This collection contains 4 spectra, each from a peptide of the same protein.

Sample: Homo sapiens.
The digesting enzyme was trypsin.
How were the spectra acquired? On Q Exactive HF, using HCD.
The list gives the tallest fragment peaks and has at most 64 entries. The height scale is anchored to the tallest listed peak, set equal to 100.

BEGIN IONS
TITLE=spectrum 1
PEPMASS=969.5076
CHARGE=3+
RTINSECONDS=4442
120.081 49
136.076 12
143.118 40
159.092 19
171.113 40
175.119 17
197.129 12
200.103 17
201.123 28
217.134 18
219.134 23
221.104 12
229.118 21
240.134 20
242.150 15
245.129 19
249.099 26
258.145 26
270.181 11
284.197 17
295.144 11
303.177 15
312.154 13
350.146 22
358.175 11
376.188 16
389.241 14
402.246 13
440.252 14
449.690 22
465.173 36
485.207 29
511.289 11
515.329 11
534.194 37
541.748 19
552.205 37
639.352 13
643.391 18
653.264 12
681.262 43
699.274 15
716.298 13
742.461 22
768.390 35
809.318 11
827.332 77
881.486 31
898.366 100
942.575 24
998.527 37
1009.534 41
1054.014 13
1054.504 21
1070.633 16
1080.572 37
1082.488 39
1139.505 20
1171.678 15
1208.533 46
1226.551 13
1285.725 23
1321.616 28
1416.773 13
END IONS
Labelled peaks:
ion	m/z
y2 +LS	219.134
y4 +LG	389.241
b2 +(-17.03)-QH	249.099
b3 +T	350.146
b4 +D	465.173
b5 +S	552.205
b6 +F	699.274
b7 +Q	827.332
b8 +A	898.366
b8++	449.690
b9++ +A	485.207
b10 +L	1082.488
b10++	541.748
b11 +G	1139.505
b12 +S	1226.551
b20++	1054.014
y2-H2O	201.123
y3-H2O	258.145
b5-H2O	534.194
b6-H2O	681.262
b7-H2O	809.318
b12-H2O	1208.533
b13-H2O	1321.616
a2	221.104
int. LG-CO	143.118
int. LG	171.113
int. PV	197.129
int. QA	200.103
int. LQ	242.150
int. VLG	270.181
int. AVL	284.197
int. PVD	312.154
int. PVDK	440.252
int. PVDKA	511.289
Imm-F	120.081
Putative IDs:
1. (-17.03)-QHTDSFQAALGSLPVDKAQELQAVLGLS 99%
Likely also present: EVFFMNTQSIVQLVQR (2+, m/z 970.01): y1 175.119, b2 229.118, y2 303.177, b3 376.188, y3 402.246, y4 515.329, y5 643.391, y6 742.461, y8 942.575, y9 1070.633, y10 1171.678, y11 1285.725, y12 1416.773

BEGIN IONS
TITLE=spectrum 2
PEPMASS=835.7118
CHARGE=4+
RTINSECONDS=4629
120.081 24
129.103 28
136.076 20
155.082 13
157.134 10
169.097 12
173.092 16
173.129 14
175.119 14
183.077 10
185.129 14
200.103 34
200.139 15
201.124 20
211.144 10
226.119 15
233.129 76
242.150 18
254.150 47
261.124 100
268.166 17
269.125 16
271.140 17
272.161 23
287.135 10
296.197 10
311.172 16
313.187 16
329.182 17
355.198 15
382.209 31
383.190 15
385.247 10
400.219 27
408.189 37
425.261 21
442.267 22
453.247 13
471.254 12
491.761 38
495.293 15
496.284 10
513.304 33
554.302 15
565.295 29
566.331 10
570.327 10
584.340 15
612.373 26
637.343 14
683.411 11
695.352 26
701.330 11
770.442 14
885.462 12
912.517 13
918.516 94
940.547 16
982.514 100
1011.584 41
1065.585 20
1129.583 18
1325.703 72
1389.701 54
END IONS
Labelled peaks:
ion	m/z
y1 +R	175.119
y3 +HL	425.261
y4 +E	554.302
y7 +AIM(+15.99)	885.462
y8 +P	982.514
y8++	491.761
y9 +F	1129.583
y9++	565.295
y11 +PY	1389.701
y11++	695.352
b2 +AK	200.139
b3 +E	329.182
b4 +L	442.267
b5 +A	513.304
b6 +V	612.373
b8 +SA	770.442
b10 +LG	940.547
b11 +A	1011.584
y5-CH4SO	637.343
y8-CH4SO	918.516
y9-CH4SO	1065.585
y11-CH4SO	1325.703
b3-H2O	311.172
b5-H2O	495.293
int. ALG	242.150
int. SAL-H2O	254.150
int. QAS-H2O	269.125
int. AAQ	271.140
int. SAL	272.161
int. QAS	287.135
int. ALGA	313.187
int. ASLL	385.247
int. QASL	400.219
int. PYF	408.189
Imm-F	120.081
Imm-Y	136.076
Putative IDs:
1. AKELAVSALGAIATAAQASLLPYFPAIM(+15.99)EHLR 99%

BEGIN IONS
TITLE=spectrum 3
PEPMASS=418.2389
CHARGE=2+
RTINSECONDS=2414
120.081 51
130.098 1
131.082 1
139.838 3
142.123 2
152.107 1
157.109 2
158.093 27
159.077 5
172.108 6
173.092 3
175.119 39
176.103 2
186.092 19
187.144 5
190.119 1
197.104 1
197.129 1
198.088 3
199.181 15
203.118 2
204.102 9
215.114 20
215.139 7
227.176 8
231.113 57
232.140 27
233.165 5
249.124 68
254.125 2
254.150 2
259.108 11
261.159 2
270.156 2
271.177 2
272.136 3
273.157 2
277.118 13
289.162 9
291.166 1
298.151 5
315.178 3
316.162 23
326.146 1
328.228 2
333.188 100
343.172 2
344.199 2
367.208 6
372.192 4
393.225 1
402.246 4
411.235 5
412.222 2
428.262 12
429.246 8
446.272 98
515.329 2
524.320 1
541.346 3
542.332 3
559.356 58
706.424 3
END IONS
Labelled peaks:
ion	m/z
y1 +R	175.119
y2 +G	232.140
y3 +T	333.188
y4 +L	446.272
y5 +L	559.356
y6 +F	706.424
b2 +EF	277.118
y1-H2O	157.109
y1-NH3	158.093
y2-NH3	215.114
y3-H2O	315.178
y3-NH3	316.162
y4-H2O	428.262
y4-NH3	429.246
y5-H2O	541.346
y5-NH3	542.332
y5-H2O++	271.177
b2-H2O	259.108
b3-H2O	372.192
a2	249.124
int. TG-CO	131.082
int. TG	159.077
int. LT-CO	187.144
int. LT-H2O	197.129
int. LL-CO	199.181
int. LT	215.139
int. LL	227.176
int. FL-CO	233.165
int. FL	261.159
Imm-F	120.081
Putative IDs:
1. EFLLTGR 99%

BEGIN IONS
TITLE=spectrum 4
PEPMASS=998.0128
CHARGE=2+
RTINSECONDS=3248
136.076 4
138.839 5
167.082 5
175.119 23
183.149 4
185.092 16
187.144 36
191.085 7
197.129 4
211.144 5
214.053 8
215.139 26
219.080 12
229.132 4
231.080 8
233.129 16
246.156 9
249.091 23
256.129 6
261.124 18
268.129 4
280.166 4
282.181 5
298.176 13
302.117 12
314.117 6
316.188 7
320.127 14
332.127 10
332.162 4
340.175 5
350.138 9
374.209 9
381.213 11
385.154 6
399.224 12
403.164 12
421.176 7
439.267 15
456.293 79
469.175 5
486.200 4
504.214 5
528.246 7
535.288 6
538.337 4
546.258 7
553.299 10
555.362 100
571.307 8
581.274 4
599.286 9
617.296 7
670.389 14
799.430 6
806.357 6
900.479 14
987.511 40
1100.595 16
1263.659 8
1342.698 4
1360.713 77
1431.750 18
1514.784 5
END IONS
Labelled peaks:
ion	m/z
y1 +R	175.119
y2 +A	246.156
y4 +PL	456.293
y5 +V	555.362
y6 +D	670.389
y7 +E	799.430
y8 +T	900.479
y9 +S	987.511
y10 +L	1100.595
y11 +Y	1263.659
y12 +P	1360.713
y13 +A	1431.750
b2 +TL	215.139
b3 +T	316.188
y2-NH3	229.132
y4-NH3	439.267
y5-NH3	538.337
y12-H2O	1342.698
y14-CH4SO	1514.784
b2-H2O	197.129
b3-H2O	298.176
b4-H2O	399.224
b5-H2O	546.258
b6-CH4SO	571.307
b6-H2O	617.296
a2	187.144
int. PL-CO	183.149
int. M(+15.99)A-CO	191.085
int. PL	211.144
int. M(+15.99)A	219.080
int. TM(+15.99)-H2O	231.080
int. PY-CO	233.129
int. TM(+15.99)	249.091
int. PY	261.124
int. PLA	282.181
int. TM(+15.99)A-H2O	302.117
int. TM(+15.99)A	320.127
int. TTM(+15.99)-H2O	332.127
int. APY	332.162
int. TTM(+15.99)	350.138
int. PYL	374.209
int. TTM(+15.99)A	421.176
Imm-Y	136.076
Putative IDs:
1. TLTTM(+15.99)APYLSTEDVPLAR 99%

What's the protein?
Importin-4 (IPO4, Q8TEX9).

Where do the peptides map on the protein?
TLTTMAPYLSTEDVPLAR (183-200), AKELAVSALGAIATAAQASLLPYFPAIMEHLR (496-527), EFLLTGR (528-534), QHTDSFQAALGSLPVDKAQELQAVLGLS (1054-1081).

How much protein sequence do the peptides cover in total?
covered=85; length=1081 residues; coverage=8%